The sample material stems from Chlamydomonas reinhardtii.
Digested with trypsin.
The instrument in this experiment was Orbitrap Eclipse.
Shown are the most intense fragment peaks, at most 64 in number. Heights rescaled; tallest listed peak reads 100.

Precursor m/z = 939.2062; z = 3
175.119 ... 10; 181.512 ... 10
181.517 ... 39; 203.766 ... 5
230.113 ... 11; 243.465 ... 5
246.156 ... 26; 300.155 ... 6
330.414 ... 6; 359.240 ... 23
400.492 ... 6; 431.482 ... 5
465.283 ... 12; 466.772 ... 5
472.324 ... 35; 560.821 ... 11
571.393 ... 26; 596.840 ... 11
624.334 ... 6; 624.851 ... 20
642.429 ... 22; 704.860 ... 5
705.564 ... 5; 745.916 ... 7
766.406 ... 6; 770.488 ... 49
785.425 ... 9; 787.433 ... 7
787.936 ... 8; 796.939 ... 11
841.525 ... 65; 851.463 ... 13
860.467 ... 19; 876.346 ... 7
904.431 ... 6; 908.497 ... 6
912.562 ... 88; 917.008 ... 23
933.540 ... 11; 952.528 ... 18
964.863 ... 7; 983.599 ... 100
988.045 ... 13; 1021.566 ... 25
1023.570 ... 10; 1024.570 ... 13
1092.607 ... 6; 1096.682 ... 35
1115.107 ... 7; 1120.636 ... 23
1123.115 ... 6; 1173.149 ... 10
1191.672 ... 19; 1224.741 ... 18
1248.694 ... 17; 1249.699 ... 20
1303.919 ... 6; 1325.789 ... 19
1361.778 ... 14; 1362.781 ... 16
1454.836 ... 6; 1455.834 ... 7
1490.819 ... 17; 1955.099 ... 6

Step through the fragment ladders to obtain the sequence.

Precursor at m/z 939.2062 and 3+, hence neutral mass 2814.597 Da.

The y series goes from the C-terminus, and its starting value is water plus a proton (19.018):
y1 175.119: +156.101 = R
y2 246.156: +71.037 = A
y3 359.240: +113.084 = L/I
y4 472.324: +113.084 = L/I
y5 571.393: +99.069 = V
y6 642.429: +71.036 = A
y7 770.488: +128.059 = Q
y8 841.525: +71.037 = A
y9 912.562: +71.037 = A
y10 983.599: +71.037 = A
y11 1096.682: +113.083 = L/I
y12 1224.741: +128.059 = Q
y13 1325.789: +101.048 = T
y14 1454.836: +129.047 = E
The whole peptide (MH+) lies 1360.77 above the last y ion, matching an unread stretch

Take a proton (1.007) as the start and read the b series from the N-terminus:
b? 465.283: +464.276 = an unread stretch
b? 851.463: +386.180 = an unread stretch
b? 1021.566: +170.103 = a gap that fits A + V, or G + L/I (order open)
b? 1120.636: +99.070 = V
b? 1191.672: +71.036 = A
b? 1248.694: +57.022 = G
b? 1361.778: +113.084 = L/I
b? 1490.819: +129.041 = E

Combined: [464.276][386.180][170.103]VAGLETQLAAAQAVLLAR. These steps give only the mass of each gap. Any L could be I.

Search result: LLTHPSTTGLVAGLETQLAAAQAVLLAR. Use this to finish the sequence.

464.276 Da is LLTH, whose residues add up to 464.275.
386.180 Da is PSTT, whose residues add up to 386.180.
170.103 Da is GL, whose residues add up to 170.106.
Its calculated mass is 2814.597 Da, and the precursor gives 2814.597.

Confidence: secure, 99%
Marked peaks:
  175.119 y1
  246.156 y2
  359.240 y3
  472.324 y4
  571.393 y5
  642.429 y6
  770.488 y7
  841.525 y8
  912.562 y9
  983.599 y10
  1096.682 y11
  1224.741 y12
  1325.789 y13
  1454.836 y14
  465.283 b4
  851.463 b8
  1021.566 b10
  1120.636 b11
  560.821 b11^2
  1191.672 b12
  1248.694 b13
  624.851 b13^2
  1361.778 b14
  1490.819 b15
  745.916 b15^2
  860.467 b17^2
  917.008 b18^2
  952.528 b19^2
  988.045 b20^2
  1023.570 b21^2
  1123.115 b23^2
  787.433 b16-H2O^2
  230.113 int. TQ
  300.155 int. GLE
  787.936 b16-H2O^2 M+1
  1249.699 b13 M+1
  1362.781 b14 M+1
  1455.834 y14 M+1